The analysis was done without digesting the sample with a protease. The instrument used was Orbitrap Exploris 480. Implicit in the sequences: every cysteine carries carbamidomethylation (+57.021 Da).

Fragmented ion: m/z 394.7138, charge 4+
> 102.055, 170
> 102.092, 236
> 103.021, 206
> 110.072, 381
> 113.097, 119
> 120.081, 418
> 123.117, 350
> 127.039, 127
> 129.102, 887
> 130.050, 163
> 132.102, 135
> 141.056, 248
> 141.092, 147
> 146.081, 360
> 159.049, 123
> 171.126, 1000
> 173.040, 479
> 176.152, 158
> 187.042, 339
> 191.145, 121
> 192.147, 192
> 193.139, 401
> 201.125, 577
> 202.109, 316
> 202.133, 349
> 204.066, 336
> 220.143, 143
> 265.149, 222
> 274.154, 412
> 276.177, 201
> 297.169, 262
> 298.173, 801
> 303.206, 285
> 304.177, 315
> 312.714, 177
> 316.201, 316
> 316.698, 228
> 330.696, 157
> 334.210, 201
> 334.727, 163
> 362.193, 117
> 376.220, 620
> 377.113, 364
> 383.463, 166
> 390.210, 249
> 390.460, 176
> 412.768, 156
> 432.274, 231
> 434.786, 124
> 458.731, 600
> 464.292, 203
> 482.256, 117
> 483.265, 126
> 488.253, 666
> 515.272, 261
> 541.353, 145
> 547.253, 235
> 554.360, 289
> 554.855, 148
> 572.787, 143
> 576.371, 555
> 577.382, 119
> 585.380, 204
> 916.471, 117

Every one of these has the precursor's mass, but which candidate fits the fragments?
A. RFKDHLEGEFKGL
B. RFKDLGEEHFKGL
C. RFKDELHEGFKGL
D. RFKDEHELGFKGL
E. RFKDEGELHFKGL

The answer is RFKDLGEEHFKGL, option B. Matched b and y fragment ions: 9 for A, 11 for B, 8 for C, 8 for D and 9 for E.

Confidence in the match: secure, 99%
Assigned peaks: 102.06 imm(E); 110.07 imm(H); 120.08 imm(F); 132.10 y1; 265.15 b4-H2O++; 274.15 b4++; 304.18 b2; 330.70 b5++; 390.21 prec-H2O++++; 390.46 prec-NH3++++; 432.27 b3; 458.73 y8++; 464.29 y4; 482.26 b12+++; 488.25 b8++; 515.27 y9++; 572.79 y10++